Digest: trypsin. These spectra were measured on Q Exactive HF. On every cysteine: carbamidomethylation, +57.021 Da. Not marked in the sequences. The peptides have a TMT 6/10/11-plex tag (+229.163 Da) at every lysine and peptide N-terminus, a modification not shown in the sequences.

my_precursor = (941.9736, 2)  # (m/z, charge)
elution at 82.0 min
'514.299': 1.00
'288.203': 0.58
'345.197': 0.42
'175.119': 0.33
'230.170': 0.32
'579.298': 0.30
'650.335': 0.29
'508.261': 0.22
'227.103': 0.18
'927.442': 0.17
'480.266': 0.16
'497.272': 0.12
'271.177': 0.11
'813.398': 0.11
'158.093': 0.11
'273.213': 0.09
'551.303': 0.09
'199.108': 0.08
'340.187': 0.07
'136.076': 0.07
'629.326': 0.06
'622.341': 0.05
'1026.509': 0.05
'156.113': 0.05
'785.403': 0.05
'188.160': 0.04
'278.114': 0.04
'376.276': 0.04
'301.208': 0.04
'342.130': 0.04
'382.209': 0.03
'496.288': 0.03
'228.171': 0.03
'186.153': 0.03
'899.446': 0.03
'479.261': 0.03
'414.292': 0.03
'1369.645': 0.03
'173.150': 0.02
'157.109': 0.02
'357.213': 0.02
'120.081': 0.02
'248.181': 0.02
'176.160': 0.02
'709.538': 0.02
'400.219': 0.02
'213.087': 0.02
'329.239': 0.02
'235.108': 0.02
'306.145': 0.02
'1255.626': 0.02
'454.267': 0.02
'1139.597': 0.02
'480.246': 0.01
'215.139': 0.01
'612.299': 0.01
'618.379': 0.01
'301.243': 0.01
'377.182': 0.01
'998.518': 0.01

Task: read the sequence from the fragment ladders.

Taking the precursor at m/z 941.9736 with its charge of 2+, we get a neutral mass of 1881.933 Da.

y ions read from the C-terminal end; the starting point is water plus a proton (19.018):
y1 175.119: +156.101 = R
y2 288.203: +113.084 = L/I
y4 514.299: +226.096 = maybe E + P; order not shown
y5 629.326: +115.027 = D
Intact peptide (MH+) less the final y ion: 1253.61 = unidentified residues

Here is the b series, read from the N-terminus and starting from a proton (1.007):
b1 345.197: +344.190 = D with the terminal +229.16
b2 508.261: +163.064 = Y
b3 579.298: +71.037 = A
b4 650.335: +71.037 = A
b5 813.398: +163.063 = Y
b6 927.442: +114.044 = N
b7 1026.509: +99.067 = V
b8 1139.597: +113.088 = L/I
b10 1369.645: +230.048 = a gap consistent with D + D

From b 1139.597, y 629.326 and the neutral mass: 115.02 = D

From these steps alone: DYAAYNVLDD[gap 226.096]LR. Each L may be isoleucine.

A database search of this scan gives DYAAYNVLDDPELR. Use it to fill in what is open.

226.096: PE, 226.095 by calculation
Total: 1881.931 Da calculated, 1881.933 Da from the precursor.

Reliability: 0.99
Peak annotations:
  175.119 y1
  288.203 y2
  514.299 y4
  629.326 y5
  345.197 b1
  508.261 b2
  579.298 b3
  650.335 b4
  813.398 b5
  927.442 b6
  1026.509 b7
  1139.597 b8
  1369.645 b10
  157.109 y1-H2O
  158.093 y1-NH3
  271.177 y2-NH3
  400.219 y3-NH3
  496.288 y4-H2O
  497.272 y4-NH3
  612.299 y5-NH3
  480.266 a2
  551.303 a3
  622.341 a4
  785.403 a5
  899.446 a6
  998.518 a7
  199.108 int. PE-CO
  213.087 int. DP
  227.103 int. PE
  235.108 int. YA
  278.114 int. YN
  306.145 int. YAA
  340.187 int. PEL
  342.130 int. DPE
  377.182 int. YNV
  136.076 immonium Y
  230.170 tag ion